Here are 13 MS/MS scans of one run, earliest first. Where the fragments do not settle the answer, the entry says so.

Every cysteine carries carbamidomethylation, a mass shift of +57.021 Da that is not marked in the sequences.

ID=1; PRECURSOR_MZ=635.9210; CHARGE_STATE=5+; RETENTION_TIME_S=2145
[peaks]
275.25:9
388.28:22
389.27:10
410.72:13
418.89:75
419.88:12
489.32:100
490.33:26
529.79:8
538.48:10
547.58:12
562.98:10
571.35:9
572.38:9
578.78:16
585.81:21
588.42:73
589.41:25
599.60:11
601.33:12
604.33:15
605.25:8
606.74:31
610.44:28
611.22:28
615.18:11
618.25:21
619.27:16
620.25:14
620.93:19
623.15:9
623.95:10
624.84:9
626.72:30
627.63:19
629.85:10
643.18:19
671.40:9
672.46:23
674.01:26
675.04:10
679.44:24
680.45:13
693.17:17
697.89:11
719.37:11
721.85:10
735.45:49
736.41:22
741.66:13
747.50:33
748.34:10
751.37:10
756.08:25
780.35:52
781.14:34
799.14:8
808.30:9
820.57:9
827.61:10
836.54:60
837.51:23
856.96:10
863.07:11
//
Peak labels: y2 275.25, y3 388.28, y4 489.32, y5 588.42, y6 735.45, y7 836.54, y7(2+) 418.89, b6 679.44, b12(2+) 674.01, b14(2+) 799.14, b20(3+) 747.50, y5-NH3 571.35, y4 isotope 490.33, y5 isotope 589.41, b6 isotope 680.45, y6 isotope 736.41, y7 isotope 837.51
Hits:
#1 GIKENHPDVQIN(deam)LHCHSTTGVTM(ox)VTLQK with an M+1 precursor (prob. 0.65)
#2 GIKENHPDVQ(deam)INLHCHSTTGVTM(ox)VTLQK with an M+1 precursor (prob. 0.15)

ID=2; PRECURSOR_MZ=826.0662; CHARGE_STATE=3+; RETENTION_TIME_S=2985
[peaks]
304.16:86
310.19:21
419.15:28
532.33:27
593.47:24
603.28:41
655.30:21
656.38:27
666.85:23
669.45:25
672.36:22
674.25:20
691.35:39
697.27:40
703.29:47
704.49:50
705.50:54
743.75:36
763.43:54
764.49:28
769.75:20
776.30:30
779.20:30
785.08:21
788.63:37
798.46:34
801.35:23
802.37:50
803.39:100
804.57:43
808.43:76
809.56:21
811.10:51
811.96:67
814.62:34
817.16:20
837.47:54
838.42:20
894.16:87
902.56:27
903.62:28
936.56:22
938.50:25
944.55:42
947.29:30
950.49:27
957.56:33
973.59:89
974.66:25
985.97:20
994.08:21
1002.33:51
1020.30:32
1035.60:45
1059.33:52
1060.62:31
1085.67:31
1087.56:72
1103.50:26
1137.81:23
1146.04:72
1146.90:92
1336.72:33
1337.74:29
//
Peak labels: y2 304.16, y3 419.15, y4 532.33, y5 603.28, y6 704.49, y7 803.39, y8 902.56, y9 973.59, y16(2+) 894.16, y17(2+) 944.55, y18(2+) 1002.33, y19(2+) 1059.33, y21(2+) 1146.04, b10 1035.60, b7-H2O 672.36, b8 or b16(2+) 837.47, y7 isotope 804.57, y9 isotope 974.66
Hits:
#1 GQSSNDTFPTAM(ox)HIAVVTAIN(deam)ER (prob. 0.98)

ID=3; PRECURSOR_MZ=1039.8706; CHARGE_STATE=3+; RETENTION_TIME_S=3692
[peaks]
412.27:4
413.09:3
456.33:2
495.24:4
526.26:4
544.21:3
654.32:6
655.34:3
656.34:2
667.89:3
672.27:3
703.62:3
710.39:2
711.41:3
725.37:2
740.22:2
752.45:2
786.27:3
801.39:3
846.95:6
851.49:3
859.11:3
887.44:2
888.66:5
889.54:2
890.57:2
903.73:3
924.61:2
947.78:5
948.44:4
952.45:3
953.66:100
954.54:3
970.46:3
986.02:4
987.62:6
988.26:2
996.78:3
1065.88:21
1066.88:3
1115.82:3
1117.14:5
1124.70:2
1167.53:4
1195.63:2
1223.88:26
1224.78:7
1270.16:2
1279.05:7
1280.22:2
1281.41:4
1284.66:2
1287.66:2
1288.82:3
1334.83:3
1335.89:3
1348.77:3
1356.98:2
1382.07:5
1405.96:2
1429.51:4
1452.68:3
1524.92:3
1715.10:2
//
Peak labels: y7 801.39, y8 888.66, y9 987.62, y12 1334.83, y12(2+) 667.89, y13(2+) 703.62, y16(2+) 846.95, y17(2+) 903.73, y25(2+) 1223.88, y29(2+) 1429.51, y29(3+) 953.66, b5 544.21, b6 672.27, b8 786.27, b9 887.44, b10 988.26, b5-H2O 526.26, b6-H2O 654.32, y21(2+) or b22(2+) 1065.88, y8 isotope 889.54
Hits:
#1 EMPN(deam)AQGGTTPGGIISAEAPIHVSNVQLVTK (prob. 0.90)

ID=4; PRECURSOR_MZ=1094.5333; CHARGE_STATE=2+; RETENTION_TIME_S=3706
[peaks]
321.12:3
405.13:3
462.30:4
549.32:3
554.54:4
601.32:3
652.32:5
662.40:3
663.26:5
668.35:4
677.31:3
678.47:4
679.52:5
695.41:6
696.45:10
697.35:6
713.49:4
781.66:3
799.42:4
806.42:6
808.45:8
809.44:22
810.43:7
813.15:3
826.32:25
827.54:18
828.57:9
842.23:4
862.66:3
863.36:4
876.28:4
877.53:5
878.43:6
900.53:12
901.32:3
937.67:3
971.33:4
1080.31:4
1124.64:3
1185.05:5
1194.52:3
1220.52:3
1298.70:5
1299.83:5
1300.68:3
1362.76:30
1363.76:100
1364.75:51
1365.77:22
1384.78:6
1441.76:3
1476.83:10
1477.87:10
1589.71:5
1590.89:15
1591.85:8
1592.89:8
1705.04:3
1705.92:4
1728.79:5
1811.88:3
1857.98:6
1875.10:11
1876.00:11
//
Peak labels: y4 462.30, y6 662.40, y8 806.42, y9 877.53, y13 1362.76, y15 1589.71, b7 713.49, b8 826.32, b7-H2O 695.41, b7-NH3 696.45, b8-H2O 808.45, b8-NH3 809.44, b7-NH3 isotope 697.35, b8-NH3 isotope 810.43
Hits:
#1 AGLN(deam)EINLPEMQAGSSIM(ox)PAK (prob. 0.45)
#2 AGLNEIN(deam)LPEMQAGSSIM(ox)PAK (prob. 0.35)

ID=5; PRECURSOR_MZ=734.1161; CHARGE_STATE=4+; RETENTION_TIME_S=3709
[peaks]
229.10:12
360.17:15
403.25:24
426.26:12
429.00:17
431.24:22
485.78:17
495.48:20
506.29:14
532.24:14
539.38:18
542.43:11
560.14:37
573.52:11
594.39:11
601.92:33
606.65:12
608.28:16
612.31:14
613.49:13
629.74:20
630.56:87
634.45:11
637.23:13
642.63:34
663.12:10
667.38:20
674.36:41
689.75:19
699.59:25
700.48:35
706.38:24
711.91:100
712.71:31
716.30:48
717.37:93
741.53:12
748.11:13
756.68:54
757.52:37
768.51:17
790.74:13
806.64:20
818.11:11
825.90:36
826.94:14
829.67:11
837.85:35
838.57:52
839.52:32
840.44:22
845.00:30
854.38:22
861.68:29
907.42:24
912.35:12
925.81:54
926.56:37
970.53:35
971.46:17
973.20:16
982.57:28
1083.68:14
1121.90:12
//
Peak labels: y9(2+) 495.48, y11(2+) 601.92, y12(2+) 630.56, y13(2+) 711.91, y14(2+) 768.51, y15(2+) 825.90, y16(2+) 861.68, y17(2+) 925.81, y18(2+) 982.57, b4 426.26, b5 539.38, b7 667.38, b10 970.53, b10(2+) 485.78, b11 1083.68, b11(2+) 542.43, b13(2+) 642.63, b16(2+) 837.85, b19(2+) 973.20, y5-NH3 532.24, b15(2+) or y21(3+) 756.68, b10 isotope 971.46
Hits:
#1 RLGVIGAN(deam)GMIEADIYGNVN(deam)STHVMGSR (prob. 0.60)
#2 RLGVIGAN(deam)GMIEADIYGN(deam)VNSTHVMGSR (prob. 0.35)

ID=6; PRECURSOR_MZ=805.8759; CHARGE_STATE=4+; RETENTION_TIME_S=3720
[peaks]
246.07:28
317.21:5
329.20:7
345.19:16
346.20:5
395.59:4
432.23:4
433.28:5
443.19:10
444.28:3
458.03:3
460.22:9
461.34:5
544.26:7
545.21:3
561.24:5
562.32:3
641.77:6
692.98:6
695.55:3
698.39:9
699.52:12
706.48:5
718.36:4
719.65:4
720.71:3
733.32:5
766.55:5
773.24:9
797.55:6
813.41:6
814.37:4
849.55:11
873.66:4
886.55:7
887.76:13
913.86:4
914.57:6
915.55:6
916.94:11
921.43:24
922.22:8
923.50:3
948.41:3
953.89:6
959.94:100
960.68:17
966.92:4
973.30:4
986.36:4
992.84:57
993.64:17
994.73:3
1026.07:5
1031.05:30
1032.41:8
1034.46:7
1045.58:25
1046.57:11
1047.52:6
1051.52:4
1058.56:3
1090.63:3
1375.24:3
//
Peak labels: y6 698.39, y7 813.41, y8 914.57, y9 1045.58, y22(3+) 849.55, y23(3+) 887.76, y24(3+) 921.43, y25(3+) 959.94, y26(3+) 992.84, b2 246.07, b3 345.19, b4 460.22, b5 561.24, b4-NH3 443.19, b5-NH3 544.26, b9-NH3 1051.52, a3 317.21, a4 432.23, b4-NH3 isotope 444.28, b5-NH3 isotope 545.21, y7 isotope 814.37, y9 isotope 1046.57
Hits:
#1 MNVDTDTQYAFSRPVVDHVMTN(deam)YSGMLK (prob. 0.80)

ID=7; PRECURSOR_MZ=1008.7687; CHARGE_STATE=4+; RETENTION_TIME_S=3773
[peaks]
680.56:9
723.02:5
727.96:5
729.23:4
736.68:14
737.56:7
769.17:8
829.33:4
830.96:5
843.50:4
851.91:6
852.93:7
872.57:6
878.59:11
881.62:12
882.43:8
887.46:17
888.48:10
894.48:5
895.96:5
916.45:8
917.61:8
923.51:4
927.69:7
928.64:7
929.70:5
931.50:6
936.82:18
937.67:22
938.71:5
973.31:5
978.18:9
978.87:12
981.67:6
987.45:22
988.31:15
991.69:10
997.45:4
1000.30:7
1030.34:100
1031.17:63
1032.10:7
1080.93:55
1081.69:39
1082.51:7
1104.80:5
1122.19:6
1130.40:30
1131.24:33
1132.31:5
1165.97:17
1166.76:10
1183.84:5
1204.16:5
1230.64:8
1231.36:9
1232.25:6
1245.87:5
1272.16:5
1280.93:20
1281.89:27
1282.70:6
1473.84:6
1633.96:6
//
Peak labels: y14(2+) 881.62, y16(2+) 981.67, y17(2+) 1030.34, y18(2+) 1080.93, y19(2+) 1130.40, y20(2+) 1165.97, y22(2+) 1280.93, b8 916.45, b13(2+) 736.68, b15(2+) 851.91, b16(2+) 887.46, b17(2+) 936.82, b18(2+) 987.45, y5 or b12(2+) 680.56, b18-H2O(2+) or b18-NH3(2+) 978.87
Hits:
#1 IRQDNAAFLSQ(deam)NITEAVTPTVPEGYVHVYHQYTIR (prob. 0.30)
#2 IRQDNAAFLSQN(deam)ITEAVTPTVPEGYVHVYHQYTIR (prob. 0.25)
#3 IRQDNAAFLSQNITEAVTPTVPEGYVHVYHQYTIR with an M+1 precursor (prob. 0.15)
#4 IRQDN(deam)AAFLSQNITEAVTPTVPEGYVHVYHQYTIR (prob. 0.05)

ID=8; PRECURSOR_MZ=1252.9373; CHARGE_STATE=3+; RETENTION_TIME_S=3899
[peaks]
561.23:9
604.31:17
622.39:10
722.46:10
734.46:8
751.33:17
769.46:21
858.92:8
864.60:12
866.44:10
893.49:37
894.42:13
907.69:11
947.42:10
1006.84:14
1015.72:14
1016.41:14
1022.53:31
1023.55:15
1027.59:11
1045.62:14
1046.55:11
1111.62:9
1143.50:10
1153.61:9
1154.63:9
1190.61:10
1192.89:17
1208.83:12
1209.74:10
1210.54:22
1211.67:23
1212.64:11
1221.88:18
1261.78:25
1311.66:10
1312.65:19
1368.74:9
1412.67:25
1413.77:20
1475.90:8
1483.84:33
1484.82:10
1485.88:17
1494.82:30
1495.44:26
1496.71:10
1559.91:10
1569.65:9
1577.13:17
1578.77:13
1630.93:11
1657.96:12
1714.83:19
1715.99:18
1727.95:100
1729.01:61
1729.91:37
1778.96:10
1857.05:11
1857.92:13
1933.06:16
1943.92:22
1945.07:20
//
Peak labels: y6 722.46, y8 893.49, y9 1022.53, y10 1153.61, y11 1210.54, y12 1311.66, y13 1412.67, y14 1483.84, y15 1630.93, y16 1727.95, y16(2+) 864.60, y18 1943.92, y27(2+) 1494.82, y30(3+) 1143.50, b5 622.39, b6 769.46, b7 866.44, b14 1714.83, b15(2+) 907.69, b17(2+) 1015.72, y27-H2O(2+) 1485.88, b5-H2O 604.31, b6-H2O 751.33, b10-H2O 1190.61, y8 isotope 894.42, y9 isotope 1023.55, y13 isotope 1413.77, y14 isotope 1484.82, b14 isotope 1715.99, y16 isotope 1729.01, y18 isotope 1945.07
Hits:
#1 TLDEYFPN(deam)KVHQQIVSEPFATTGMEGNYDVVAR (prob. 0.55)
#2 TLDEYFPNKVHQ(deam)QIVSEPFATTGMEGNYDVVAR (prob. 0.15)
#3 TLDEYFPNKVHQQ(deam)IVSEPFATTGMEGNYDVVAR (prob. 0.15)

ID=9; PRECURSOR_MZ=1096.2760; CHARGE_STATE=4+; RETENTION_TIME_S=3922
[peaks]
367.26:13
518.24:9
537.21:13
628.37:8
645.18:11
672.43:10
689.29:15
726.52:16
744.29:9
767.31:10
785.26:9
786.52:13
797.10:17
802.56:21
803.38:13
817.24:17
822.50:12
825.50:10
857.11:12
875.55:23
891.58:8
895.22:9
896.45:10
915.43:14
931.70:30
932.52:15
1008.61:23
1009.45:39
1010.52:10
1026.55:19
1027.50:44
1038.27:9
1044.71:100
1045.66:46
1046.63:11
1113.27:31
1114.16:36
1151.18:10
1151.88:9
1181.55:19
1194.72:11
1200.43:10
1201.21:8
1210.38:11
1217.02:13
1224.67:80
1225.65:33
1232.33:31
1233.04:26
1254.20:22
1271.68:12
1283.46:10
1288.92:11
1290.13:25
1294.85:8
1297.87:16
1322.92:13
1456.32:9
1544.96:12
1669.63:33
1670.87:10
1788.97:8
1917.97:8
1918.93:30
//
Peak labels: y9 1044.71, y10 1181.55, y11 1294.85, y22(2+) 1232.33, y23(2+) 1297.87, y30(2+) 1669.63, y30(3+) 1113.27, y31(3+) 1151.18, y36(3+) 1322.92, b5 518.24, b12 1271.68, b17 1788.97, b17(2+) 895.22, y5-H2O 628.37, y9-H2O 1026.55, b7-H2O 672.43, b8-NH3 786.52, b9-NH3 915.43, b10-H2O or y9-NH3 1027.50, y13 or b29(2+) 1544.96
Hits:
#1 TTDVTGN(deam)IELPEGTEMVMPGDNTTM(ox)SVHLIHPVAMEEQLK (prob. 0.70)
#2 TTDVTGNIELPEGTEMVMPGDNTTM(ox)SVHLIHPVAMEEQLK with an M+1 precursor (prob. 0.15)

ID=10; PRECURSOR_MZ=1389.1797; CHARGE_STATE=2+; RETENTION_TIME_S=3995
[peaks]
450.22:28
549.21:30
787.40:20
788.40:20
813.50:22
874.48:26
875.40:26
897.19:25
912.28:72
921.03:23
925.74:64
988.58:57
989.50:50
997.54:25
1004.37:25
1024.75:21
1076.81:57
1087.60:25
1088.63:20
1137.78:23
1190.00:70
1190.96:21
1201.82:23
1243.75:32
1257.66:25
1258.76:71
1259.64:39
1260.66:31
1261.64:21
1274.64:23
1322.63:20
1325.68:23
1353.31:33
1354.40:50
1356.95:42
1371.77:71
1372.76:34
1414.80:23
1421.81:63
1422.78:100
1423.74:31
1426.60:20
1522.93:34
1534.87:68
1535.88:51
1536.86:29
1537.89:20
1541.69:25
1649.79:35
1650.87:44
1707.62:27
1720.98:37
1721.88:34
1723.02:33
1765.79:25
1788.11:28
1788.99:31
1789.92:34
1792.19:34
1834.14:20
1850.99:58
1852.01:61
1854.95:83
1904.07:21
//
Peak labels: y4 450.22, y7 787.40, y8 874.48, y9 988.58, y10 1087.60, y13 1422.78, y14 1535.88, y15 1650.87, y16 1721.88, y17 1850.99, y20(2+) 1076.81, b9 813.50, y10 isotope 1088.63, y13 isotope 1423.74, y14 isotope 1536.86, y16 isotope 1723.02, y17 isotope 1852.01
Hits:
#1 LGVIGANGMIEADIYGN(deam)VNSTHVMGSR with an M+1 precursor (prob. 0.55)
#2 LGVIGANGMIEADIYGNVN(deam)STHVMGSR with an M+1 precursor (prob. 0.30)
#3 LGVIGAN(deam)GMIEADIYGNVNSTHVMGSR with an M+1 precursor (prob. 0.05)

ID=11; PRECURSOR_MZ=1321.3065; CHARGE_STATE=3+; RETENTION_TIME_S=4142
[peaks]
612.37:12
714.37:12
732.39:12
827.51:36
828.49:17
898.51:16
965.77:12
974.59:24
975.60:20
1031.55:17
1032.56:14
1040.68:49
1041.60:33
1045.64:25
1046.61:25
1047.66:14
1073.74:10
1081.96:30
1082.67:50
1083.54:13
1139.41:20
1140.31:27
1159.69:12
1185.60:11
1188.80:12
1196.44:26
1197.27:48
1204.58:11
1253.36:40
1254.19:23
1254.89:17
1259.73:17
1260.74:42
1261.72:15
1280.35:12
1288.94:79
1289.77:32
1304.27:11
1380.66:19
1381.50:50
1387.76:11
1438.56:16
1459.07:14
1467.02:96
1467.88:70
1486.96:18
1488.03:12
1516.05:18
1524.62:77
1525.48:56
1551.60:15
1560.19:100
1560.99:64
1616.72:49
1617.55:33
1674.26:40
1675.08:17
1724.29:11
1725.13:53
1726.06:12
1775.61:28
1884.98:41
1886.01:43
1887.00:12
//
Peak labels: y5 612.37, y10 1159.69, y11 1260.74, y16 1725.13, y20(2+) 1081.96, y22(2+) 1196.44, y26(2+) 1380.66, y33(2+) 1724.29, b7 732.39, b10 1031.55, b14 1387.76, b29(2+) 1459.07, b7-H2O 714.37, b8-H2O 827.51, b9-H2O 898.51, b12-H2O 1185.60, y21(2+) or b23-H2O(2+) 1139.41, b10 isotope 1032.56, y11 isotope 1261.72, y16 isotope 1726.06
Hits:
#1 IATETTDLADGDLAALNNSFGFGGHNVTLAFTN(deam)QHATR (prob. 0.55)
#2 IATETTDLADGDLAALNNSFGFGGHNVTLAFTNQ(deam)HATR (prob. 0.15)
#3 IATETTDLADGDLAALNNSFGFGGHN(deam)VTLAFTNQHATR (prob. 0.10)

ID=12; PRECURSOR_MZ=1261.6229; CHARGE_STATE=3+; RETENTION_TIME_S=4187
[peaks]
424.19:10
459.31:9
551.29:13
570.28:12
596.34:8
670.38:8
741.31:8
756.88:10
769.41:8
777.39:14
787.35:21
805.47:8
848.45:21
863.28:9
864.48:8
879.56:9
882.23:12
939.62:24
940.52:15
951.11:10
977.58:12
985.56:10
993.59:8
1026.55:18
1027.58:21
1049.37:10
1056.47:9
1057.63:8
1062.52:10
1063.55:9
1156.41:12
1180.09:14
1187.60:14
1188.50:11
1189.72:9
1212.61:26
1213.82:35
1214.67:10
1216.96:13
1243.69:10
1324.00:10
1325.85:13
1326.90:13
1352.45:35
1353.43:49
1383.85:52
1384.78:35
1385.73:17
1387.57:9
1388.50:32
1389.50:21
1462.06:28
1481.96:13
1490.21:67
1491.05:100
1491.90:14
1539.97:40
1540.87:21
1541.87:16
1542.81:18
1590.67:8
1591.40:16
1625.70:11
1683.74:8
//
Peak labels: y6 777.39, y7 848.45, y8 985.56, y9 1056.47, y10 1187.60, y12 1383.85, y15(2+) 879.56, y17(2+) 993.59, y21(2+) 1216.96, y24(2+) 1352.45, y25(2+) 1388.50, y26(2+) 1462.06, y27(2+) 1490.21, y28(2+) 1539.97, y29(2+) 1590.67, y30(2+) 1625.70, y31(2+) 1683.74, b8-NH3 787.35, b11-NH3 1062.52, b11-NH3 isotope 1063.55, y10 isotope 1188.50, y12 isotope 1384.78
Hits:
#1 VFGNDATVGFAGSQGNFQLN(deam)VFKPVMAHACLESIR (prob. 0.80)
#2 VFGNDATVGFAGSQGNFQ(deam)LNVFKPVMAHACLESIR (prob. 0.05)

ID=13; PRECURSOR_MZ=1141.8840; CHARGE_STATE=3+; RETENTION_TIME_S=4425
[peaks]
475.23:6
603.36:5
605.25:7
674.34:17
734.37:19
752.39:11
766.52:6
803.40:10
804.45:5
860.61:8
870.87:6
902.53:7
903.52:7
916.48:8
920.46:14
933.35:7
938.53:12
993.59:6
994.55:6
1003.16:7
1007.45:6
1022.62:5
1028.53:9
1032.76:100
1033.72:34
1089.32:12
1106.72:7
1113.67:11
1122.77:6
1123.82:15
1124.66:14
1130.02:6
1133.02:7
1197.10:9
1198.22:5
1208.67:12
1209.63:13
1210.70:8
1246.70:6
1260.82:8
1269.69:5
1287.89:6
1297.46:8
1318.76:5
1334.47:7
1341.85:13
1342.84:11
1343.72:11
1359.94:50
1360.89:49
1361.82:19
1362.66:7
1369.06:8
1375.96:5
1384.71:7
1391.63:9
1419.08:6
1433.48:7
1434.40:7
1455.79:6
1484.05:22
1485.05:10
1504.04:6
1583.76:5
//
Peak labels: y5 475.23, y6 603.36, y7 674.34, y8 803.40, y9 916.48, y20(2+) 1032.76, y21(2+) 1089.32, y23(2+) 1197.10, b11 1246.70, b12 1359.94, b25(2+) 1375.96, y10-NH3 1028.53, b12-H2O 1341.85, y13-NH3 or y26(2+) 1391.63, y8 isotope 804.45, b12-H2O isotope 1342.84, b12 isotope 1360.89
Hits:
#1 TLVNTNIFQSQIPGGMLSNM(ox)ESQ(deam)LEAQGAGDR (prob. 0.35)
#2 TLVNTNIFQSQIPGGMLSN(deam)M(ox)ESQLEAQGAGDR (prob. 0.25)
#3 TLVNTNIFQSQIPGGMLSNM(ox)ESQLEAQGAGDR with an M+1 precursor (prob. 0.25)

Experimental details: Taxonomy: Cutibacterium granulosum DSM 20700. The proteins had been digested by trypsin. Fragmentation: CID; instrument: Orbitrap Fusion Lumos. Fragments were measured at unit resolution, so match them within 0.5 m/z.